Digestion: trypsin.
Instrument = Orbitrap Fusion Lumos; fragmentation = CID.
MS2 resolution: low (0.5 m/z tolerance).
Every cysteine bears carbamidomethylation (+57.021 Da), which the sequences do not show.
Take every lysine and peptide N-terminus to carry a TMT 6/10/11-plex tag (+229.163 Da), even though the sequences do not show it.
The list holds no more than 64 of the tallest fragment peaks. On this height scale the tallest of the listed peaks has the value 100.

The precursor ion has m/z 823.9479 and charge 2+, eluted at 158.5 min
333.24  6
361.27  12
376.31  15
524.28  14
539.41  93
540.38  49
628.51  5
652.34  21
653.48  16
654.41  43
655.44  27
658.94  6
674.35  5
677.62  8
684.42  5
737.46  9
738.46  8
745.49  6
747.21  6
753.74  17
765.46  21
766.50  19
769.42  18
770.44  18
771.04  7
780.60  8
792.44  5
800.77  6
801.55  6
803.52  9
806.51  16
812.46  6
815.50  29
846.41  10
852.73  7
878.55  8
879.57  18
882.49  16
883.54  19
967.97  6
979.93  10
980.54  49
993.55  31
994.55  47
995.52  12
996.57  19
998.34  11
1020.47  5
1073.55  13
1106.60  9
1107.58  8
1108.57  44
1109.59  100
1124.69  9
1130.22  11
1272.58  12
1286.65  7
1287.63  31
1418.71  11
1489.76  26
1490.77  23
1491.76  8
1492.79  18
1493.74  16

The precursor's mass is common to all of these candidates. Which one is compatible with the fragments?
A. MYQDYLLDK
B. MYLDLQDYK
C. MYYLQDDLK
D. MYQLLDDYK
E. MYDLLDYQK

MYQLLDDYK, candidate D. Matches among the b and y ions: 6 for A, 8 for B, 5 for C, 14 for D and 5 for E.

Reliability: very high, 99%
Marked peaks: 376.31 = y1 | 539.41 = y2 | 654.41 = y3 | 769.42 = y4 | 882.49 = y5 | 1286.65 = y8 | 361.27 = b1 | 524.28 = b2 | 652.34 = b3 | 765.46 = b4 | 878.55 = b5 | 993.55 = b6 | 1108.57 = b7 | 1106.60 = y7-17 | 333.24 = a1 | 737.46 = a4